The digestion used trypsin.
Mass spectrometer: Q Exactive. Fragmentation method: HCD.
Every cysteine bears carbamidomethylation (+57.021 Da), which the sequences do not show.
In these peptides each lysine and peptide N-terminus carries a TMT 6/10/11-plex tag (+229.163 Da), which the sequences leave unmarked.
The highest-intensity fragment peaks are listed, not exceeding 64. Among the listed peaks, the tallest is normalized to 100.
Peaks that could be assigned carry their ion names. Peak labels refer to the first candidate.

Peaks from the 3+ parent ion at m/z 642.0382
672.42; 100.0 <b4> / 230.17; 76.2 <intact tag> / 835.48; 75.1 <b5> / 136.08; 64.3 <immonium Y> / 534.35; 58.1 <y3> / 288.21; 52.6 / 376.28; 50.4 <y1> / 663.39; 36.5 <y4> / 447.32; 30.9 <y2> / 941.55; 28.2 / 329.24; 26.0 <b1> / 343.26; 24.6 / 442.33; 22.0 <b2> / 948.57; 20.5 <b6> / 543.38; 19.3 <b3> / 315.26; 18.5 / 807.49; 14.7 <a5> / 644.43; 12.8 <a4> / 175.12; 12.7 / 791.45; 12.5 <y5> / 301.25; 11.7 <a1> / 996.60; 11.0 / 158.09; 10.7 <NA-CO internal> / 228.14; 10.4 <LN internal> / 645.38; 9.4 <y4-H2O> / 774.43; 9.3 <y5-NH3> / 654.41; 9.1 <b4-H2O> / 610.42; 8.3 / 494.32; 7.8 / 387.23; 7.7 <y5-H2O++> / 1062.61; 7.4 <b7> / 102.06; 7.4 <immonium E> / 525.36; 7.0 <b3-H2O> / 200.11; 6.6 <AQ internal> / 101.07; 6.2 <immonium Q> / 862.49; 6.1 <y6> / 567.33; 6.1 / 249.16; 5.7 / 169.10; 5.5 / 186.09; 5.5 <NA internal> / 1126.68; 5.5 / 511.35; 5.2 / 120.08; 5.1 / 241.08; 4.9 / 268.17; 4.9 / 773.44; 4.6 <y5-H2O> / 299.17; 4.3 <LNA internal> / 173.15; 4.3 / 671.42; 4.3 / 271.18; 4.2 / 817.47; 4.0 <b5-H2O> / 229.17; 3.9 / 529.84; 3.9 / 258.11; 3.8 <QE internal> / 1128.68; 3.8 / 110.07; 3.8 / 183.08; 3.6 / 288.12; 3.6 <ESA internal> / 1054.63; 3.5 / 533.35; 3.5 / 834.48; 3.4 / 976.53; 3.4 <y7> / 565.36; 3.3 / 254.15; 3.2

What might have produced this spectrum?
  VITEYLNAQESAK, near certain

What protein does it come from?
Staphylococcal nuclease domain-containing protein 1 (Snd1, Q78PY7, Mus musculus), residues 874 to 886.